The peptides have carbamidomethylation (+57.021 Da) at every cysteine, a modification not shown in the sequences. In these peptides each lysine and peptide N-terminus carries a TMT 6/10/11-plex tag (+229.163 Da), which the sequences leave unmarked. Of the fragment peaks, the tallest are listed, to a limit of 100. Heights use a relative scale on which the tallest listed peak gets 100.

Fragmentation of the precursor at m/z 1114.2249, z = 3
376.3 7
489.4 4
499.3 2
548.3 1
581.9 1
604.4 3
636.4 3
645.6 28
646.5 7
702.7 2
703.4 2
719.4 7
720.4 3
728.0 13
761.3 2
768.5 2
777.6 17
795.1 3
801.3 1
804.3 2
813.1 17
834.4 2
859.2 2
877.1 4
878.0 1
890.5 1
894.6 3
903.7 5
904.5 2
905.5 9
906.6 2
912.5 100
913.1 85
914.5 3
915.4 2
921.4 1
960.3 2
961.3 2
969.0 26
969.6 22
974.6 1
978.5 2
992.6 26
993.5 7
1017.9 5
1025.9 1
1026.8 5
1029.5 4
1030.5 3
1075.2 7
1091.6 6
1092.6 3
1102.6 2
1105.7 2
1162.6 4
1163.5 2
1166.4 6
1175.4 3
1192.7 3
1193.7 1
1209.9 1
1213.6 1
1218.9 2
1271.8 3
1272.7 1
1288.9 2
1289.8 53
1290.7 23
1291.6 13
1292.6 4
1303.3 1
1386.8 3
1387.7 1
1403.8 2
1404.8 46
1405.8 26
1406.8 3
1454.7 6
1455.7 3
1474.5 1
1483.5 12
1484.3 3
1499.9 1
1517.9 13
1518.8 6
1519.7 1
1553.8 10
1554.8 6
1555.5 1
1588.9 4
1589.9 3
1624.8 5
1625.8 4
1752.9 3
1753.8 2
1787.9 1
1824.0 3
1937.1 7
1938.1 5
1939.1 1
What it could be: {"GNFGDNSGLAEYVAQAIDPSLSWDDIK": "almost certain, 99%"}
Molecular formula: C143[13C]8H228N34[15N]2O49 | Monoisotopic mass: 3339.6665 Da | Intensity explained: 72% | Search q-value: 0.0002 | Species: Rattus norvegicus
What each peak is: 376.3 y1 | 489.4 y2 | 604.4 y3 | 645.6 y9(2+) | 719.4 y4 | 728.0 b12(2+) | 777.6 b13(2+) | 795.1 y12(2+) | 813.1 b14(2+) | 834.4 b6 | 859.2 y13(2+) | 877.1 b15(2+) | 894.6 y14(2+) | 905.5 y5 | 906.6 y5 iso1 | 912.5 b16(2+) | 921.4 b7 | 969.0 b17(2+) | 978.5 b8 | 992.6 y6 | 993.5 y6 iso1 | 1026.8 b18(2+) | 1075.2 b19(2+) | 1091.6 b9 | 1092.6 b9 iso1 | 1105.7 y7 | 1162.6 b10 | 1163.5 b10 iso1 | 1175.4 b21(2+) | 1192.7 y8 | 1193.7 y8 iso1 | 1218.9 b22(2+) | 1271.8 y9-H2O | 1272.7 y9-H2O iso1 | 1289.8 y9 | 1290.7 y9 iso1 | 1386.8 y10-H2O | 1387.7 y10-H2O iso1 | 1404.8 y10 | 1405.8 y10 iso1 | 1454.7 b12 | 1455.7 b12 iso1 | 1483.5 b26(2+) | 1517.9 y11 | 1553.8 b13 | 1554.8 b13 iso1 | 1588.9 y12 | 1589.9 y12 iso1 | 1624.8 b14 | 1625.8 b14 iso1 | 1752.9 b15 | 1753.8 b15 iso1 | 1824.0 b16 | 1937.1 b17 | 1938.1 b17 iso1

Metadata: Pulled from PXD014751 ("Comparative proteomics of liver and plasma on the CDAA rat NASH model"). Derived from Rattus norvegicus. Conditions of this sample: strain: Han Wistar (RjHan:WI); time: 12 weeks on diet; diet: CDAA and CSAA animals mixed in one TMT plex. Protein digestion was performed with trypsin. Spectra from Orbitrap Fusion Lumos, fragmentation method CID. Fragment tolerance: 0.5 m/z.